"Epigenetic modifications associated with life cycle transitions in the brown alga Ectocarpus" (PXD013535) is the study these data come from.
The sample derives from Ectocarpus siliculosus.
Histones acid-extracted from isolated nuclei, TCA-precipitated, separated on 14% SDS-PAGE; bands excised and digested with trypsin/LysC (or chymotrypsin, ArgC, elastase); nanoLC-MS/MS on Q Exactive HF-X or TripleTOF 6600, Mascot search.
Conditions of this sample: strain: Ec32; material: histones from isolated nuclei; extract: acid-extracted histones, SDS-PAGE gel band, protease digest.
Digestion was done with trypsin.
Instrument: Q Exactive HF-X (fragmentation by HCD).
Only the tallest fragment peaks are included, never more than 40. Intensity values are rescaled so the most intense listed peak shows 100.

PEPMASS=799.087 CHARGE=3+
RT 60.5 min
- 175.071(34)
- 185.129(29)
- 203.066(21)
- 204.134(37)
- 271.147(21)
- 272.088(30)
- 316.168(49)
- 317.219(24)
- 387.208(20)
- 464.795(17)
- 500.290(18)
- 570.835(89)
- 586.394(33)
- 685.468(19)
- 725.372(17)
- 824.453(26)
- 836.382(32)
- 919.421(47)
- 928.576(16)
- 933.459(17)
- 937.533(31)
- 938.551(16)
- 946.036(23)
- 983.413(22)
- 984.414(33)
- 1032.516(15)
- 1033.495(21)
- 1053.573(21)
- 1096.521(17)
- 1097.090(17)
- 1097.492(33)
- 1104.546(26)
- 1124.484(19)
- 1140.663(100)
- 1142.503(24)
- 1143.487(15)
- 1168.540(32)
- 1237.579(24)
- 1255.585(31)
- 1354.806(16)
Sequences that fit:
  DSSSQATNHLTIPDDKVGLVIGK (prob. 99%)
PTMs: none
Elemental formula: C102H171N29O37
Intensity explained: 55%
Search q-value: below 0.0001
From protein: K Homology domain-containing protein (Esi_0159_0027, D7FLD4)
Location: 319-341
Precursor neutral mass: 2394.239 Da
Peak identities:
- 175.071(34) [a2]
- 185.129(29) [?]
- 203.066(21) [b2]
- 204.134(37) [y2]
- 271.147(21) [?]
- 272.088(30) [b3-H2O]
- 316.168(49) [?]
- 317.219(24) [y3]
- 387.208(20) [?]
- 464.795(17) [y9 2+]
- 500.290(18) [?]
- 570.835(89) [y11 2+]
- 586.394(33) [y6]
- 685.468(19) [y7]
- 725.372(17) [?]
- 824.453(26) [?]
- 836.382(32) [?]
- 919.421(47) [?]
- 928.576(16) [y9]
- 933.459(17) [?]
- 937.533(31) [y18-NH3 2+]
- 938.551(16) [?]
- 946.036(23) [y18 2+]
- 983.413(22) [?]
- 984.414(33) [?]
- 1032.516(15) [?]
- 1033.495(21) [?]
- 1053.573(21) [y20 2+]
- 1096.521(17) [?]
- 1097.090(17) [y21 2+]
- 1097.492(33) [?]
- 1104.546(26) [?]
- 1124.484(19) [b11-H2O]
- 1140.663(100) [y11]
- 1142.503(24) [b11]
- 1143.487(15) [?]
- 1168.540(32) [?]
- 1237.579(24) [b12-H2O]
- 1255.585(31) [b12]
- 1354.806(16) [y13]
Likely interfering peptide: LAMLAIM[Oxidation]GEM[Oxidation]VQEK (2+, m/z 798.40): 185.13 -> b2; 316.17 -> b3; 500.29 -> b5; 836.38 -> y7; 983.41 -> y8